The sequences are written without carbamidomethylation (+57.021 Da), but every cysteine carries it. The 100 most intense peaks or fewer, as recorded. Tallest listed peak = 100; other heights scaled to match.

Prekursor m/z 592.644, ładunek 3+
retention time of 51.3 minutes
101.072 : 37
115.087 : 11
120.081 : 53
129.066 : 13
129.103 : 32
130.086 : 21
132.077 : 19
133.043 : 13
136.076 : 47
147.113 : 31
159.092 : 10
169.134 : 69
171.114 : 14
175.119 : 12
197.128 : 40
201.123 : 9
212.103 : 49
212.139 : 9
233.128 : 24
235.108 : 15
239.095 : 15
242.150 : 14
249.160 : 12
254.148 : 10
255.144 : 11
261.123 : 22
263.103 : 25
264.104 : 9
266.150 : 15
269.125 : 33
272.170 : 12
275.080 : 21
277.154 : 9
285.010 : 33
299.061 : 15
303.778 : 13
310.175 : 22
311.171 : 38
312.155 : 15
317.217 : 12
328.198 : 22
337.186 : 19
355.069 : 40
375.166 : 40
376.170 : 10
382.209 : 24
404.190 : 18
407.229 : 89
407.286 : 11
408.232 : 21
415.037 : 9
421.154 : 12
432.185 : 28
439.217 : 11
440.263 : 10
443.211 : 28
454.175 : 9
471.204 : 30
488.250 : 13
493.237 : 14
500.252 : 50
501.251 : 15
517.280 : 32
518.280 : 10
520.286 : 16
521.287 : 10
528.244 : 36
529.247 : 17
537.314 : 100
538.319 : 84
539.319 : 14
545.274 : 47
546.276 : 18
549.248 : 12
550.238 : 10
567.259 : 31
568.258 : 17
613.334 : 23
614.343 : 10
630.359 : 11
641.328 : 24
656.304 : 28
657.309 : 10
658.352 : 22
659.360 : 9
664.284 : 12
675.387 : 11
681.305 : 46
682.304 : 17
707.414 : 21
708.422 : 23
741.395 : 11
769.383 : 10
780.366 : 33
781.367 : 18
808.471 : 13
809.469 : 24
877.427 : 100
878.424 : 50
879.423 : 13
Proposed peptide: LGPNYLQIPVNCPYK
Match confidence: high, 99%
Also possible: none found
Modified residues: only the fixed ones; Calculated monoisotopic mass: 1774.9076 Da; Matched intensity: 47%; Bond coverage: 11 of 14; Source protein: Catalase (Cat, P17336); Location: 364-378; Observed mass: 1774.910 Da
Fragment ions: 101.072 is immonium Q; 129.103 is y1-18; 130.086 is y1-17; 133.043 is immonium C(cam); 136.076 is immonium Y; 147.113 is y1; 171.114 is b2; 269.125 is int GPN; 310.175 is y2; 311.171 is int PVN; 375.166 is int PNY; 376.170 is int PNY isotope; 382.209 is b4; 407.229 is y3; 408.232 is y3 isotope; 421.154 is int CPY; 439.217 is y7^2+; 471.204 is int PVNC; 488.250 is int PNYL; 517.280 is a5; 518.280 is a5 isotope; 528.244 is b5-17; 529.247 is b5-17 isotope; 545.274 is b5; 546.276 is b5 isotope; 549.248 is y4-18; 550.238 is y4-17; 567.259 is y4; 568.258 is int PVNCP; 630.359 is a6; 641.328 is b6-17; 658.352 is b6; 659.360 is b6 isotope; 664.284 is y5-17; 681.305 is y5; 682.304 is y5 isotope; 769.383 is b7-17; 780.366 is y6; 781.367 is y6 isotope; 877.427 is y7; 878.424 is y7 isotope; 879.423 is y7 2nd isotope

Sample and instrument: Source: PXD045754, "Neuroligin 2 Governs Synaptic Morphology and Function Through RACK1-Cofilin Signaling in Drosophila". Origin (species): Drosophila melanogaster. The study asks how Drosophila Neuroligin 2 (DNlg2) controls F-actin assembly at the neuromuscular junction. Mass spectrometry was used to find DNlg2-interacting proteins. One experiment used GFP-Trap pull-down of EGFP-tagged DNlg2 against a GFP-only control. The other used GST pull-downs of the extracellular and intracellular DNlg2 fragments incubated with adult fly head lysate. Sample details: extract: affinity pull-down. The digest was prepared with trypsin. Run on Q Exactive, fragmented with HCD.